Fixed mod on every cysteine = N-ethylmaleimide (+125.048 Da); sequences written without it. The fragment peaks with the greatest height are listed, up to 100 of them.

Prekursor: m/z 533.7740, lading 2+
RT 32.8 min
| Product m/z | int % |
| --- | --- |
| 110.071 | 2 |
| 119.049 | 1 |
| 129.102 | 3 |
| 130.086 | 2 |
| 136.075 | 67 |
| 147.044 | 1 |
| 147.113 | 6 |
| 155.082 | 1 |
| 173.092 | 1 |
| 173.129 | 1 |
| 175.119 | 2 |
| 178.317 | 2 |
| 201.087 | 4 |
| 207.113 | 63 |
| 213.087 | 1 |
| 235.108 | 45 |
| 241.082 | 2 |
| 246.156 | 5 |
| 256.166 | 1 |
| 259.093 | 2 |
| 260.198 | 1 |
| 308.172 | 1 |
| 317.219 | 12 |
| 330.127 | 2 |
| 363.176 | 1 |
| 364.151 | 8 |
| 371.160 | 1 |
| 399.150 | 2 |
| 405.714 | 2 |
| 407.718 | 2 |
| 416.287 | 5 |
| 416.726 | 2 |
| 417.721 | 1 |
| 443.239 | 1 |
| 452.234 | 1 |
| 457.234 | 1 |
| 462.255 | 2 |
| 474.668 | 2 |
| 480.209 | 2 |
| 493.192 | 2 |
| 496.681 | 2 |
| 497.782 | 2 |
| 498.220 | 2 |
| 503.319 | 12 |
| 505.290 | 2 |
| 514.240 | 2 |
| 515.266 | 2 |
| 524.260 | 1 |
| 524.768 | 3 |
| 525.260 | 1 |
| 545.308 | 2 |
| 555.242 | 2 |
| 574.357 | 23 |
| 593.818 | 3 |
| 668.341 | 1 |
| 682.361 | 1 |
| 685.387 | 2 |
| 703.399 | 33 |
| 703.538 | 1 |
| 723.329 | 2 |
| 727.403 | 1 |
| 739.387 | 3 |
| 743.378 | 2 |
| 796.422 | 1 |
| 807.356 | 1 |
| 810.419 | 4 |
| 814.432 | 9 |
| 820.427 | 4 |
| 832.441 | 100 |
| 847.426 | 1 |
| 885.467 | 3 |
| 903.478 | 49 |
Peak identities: y_1-H2O (129.102), y_1-NH3 (130.086), imm. Y (136.075), y_1 (147.113), int(AE-CO) (173.092), int(AE) (201.087), a_2 (207.113), b_2 (235.108), int(EE-H2O) (241.082), int(EE) (259.093), y_2 (260.198), y_3 (317.219), int(AEE) (330.127), b_3 (364.151), y_8-H2O++ (407.718), y_4 (416.287), y_8++ (416.726), y_9-H2O++ (443.239), b_4 (493.192), y_5 (503.319), prec-H2O++ (524.768), prec-NH3++ (525.260), y_6 (574.357), y_7-H2O (685.387), y_7 (703.399), b_8 (807.356), y_8-H2O (814.432), y_8 (832.441), y_9-H2O (885.467), y_9 (903.478)
Putative IDs:
- YAEEASVGIK: high, 99%
Error: -0.7 ppm; Intensity explained: 86%; Bond coverage: 9 of 9; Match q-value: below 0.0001; Neutral mass: 1065.533 Da; Cleavage: one end was not made by the enzyme

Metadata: Organisms in this study: Yarrowia lipolytica and Rhodotorula toruloides. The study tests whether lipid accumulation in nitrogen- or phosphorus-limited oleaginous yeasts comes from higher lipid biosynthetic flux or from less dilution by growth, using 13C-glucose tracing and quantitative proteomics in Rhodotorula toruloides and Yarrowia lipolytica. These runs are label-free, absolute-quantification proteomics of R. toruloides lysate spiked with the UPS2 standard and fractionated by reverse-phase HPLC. Sample details: strain: IFO0880; material: cells; method: label-free data-dependent acquisition, Orbitrap Fusion Lumos. The sample was digested using trypsin. Method used for fragmentation: HCD.